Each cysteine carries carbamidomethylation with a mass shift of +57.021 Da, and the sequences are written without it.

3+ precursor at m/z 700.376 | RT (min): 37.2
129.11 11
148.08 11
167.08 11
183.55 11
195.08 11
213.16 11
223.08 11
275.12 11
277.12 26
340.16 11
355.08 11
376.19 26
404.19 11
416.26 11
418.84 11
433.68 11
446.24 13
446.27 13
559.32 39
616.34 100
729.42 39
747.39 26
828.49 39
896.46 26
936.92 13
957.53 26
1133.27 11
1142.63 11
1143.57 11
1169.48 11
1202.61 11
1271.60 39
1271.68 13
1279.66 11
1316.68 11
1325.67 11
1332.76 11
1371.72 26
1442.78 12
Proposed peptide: TTTNHVLEVFEVLGIEAAR (90%)
Formula: C93H151N25O30
Calculated monoisotopic mass: 2098.1059 Da
Share of listed intensity explained: 39%
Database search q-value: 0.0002
Measured neutral mass: 2098.106 Da
Order not fixed by the main ion series: T1-E8, V9-F10, E16-R19
Peak assignments: 446.24 is y4, 559.32 is y5, 616.34 is y6, 729.42 is y7, 828.49 is y8, 896.46 is b8, 957.53 is y9

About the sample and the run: Recorded for this sample: organism: Schwanniomyces etchellsii; strain: CECT 11406; material: yeast cells. Enzymatic digestion was performed using trypsin. Instrument for these spectra: TripleTOF 6600+.